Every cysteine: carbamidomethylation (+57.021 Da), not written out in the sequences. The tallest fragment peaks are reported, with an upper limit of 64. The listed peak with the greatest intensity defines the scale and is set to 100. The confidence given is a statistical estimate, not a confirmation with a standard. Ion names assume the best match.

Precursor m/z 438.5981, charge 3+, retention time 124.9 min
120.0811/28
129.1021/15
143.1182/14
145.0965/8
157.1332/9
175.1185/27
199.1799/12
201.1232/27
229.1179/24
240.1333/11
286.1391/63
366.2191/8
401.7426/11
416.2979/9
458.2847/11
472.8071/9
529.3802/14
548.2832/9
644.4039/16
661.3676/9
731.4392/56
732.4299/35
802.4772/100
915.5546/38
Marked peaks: 175.1185 (y1), 416.2979 (y3), 529.3802 (y4), 644.4039 (y5), 731.4392 (y6), 366.2191 (y6++), 802.4772 (y7), 401.7426 (y7++), 915.5546 (y8), 458.2847 (y8++), 286.1391 (b3), 143.1182 (a2), 201.1232 (internal DL-CO), 229.1179 (internal DL)
First choice: LGDLLASDILKR, 0.99
Modifications: none | Elemental formula: C58H104N16O18 | Calculated monoisotopic mass: 1312.7715 Da | Intensity explained: 74% | Bonds covered: 8 of 11 | Measured neutral mass: 1312.772 Da | Stretches of unproven order: L1-D3, L10-K11

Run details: Digestion enzyme: trypsin. Note that the instrument was Q Exactive.